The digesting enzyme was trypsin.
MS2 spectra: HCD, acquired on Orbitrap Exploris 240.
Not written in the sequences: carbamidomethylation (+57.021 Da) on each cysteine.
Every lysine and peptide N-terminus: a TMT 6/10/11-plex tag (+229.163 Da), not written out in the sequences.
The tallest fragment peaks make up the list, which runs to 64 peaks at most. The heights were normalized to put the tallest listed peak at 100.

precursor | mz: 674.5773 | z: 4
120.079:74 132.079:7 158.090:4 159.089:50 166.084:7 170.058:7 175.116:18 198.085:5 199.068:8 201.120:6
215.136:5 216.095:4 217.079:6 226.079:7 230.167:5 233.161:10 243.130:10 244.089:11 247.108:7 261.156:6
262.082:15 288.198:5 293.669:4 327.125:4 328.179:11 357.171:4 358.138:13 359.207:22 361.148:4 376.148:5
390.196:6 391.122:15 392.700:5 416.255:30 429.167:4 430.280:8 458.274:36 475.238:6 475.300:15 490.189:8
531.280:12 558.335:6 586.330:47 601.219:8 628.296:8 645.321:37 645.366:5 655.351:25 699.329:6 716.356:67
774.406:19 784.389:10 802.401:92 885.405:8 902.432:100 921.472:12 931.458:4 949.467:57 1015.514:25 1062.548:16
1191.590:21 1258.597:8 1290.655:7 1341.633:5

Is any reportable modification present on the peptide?
Yes, this peptide carries oxidation on M10.

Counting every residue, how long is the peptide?
Number of residues: 20.

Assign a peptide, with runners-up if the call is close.
1. EVQSEFIEVM[Oxidation]NEIWANDQIR (almost certain)

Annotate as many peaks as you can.
120.08 imm F
158.09 y1-NH3
159.09 imm W
175.12 y1
198.09 int. QS-H2O
199.07 int. SE-H2O
215.14 int. IE-CO
216.10 int. QS
217.08 int. SE
226.08 int. NE-H2O
230.17 tag ion
233.16 int. FI-CO
243.13 int. IE
244.09 int. NE
247.11 int. VM[Oxidation]
261.16 int. FI
262.08 int. M[Oxidation]N
288.20 y2
357.17 int. NEI
358.14 int. EVM[Oxidation]-H2O
359.21 b1
361.15 int. VM[Oxidation]N
376.15 int. EVM[Oxidation]
390.20 int. EFI
391.12 int. M[Oxidation]NE
416.26 y3
429.17 int. ANDQ
430.28 a2
458.27 b2
490.19 int. EVM[Oxidation]N
531.28 y4
558.34 a3
586.33 b3
628.30 y5-NH3
645.32 y5
655.35 b4-H2O
699.33 y6-NH3
716.36 y6
774.41 a5
784.39 b5-H2O
802.40 b5
885.41 y7-NH3
902.43 y7
921.47 a6
931.46 b6-H2O
949.47 b6
1015.51 y8
1062.55 b7
1191.59 b8
1258.60 y10
1290.66 b9
1341.63 y11-CH4SO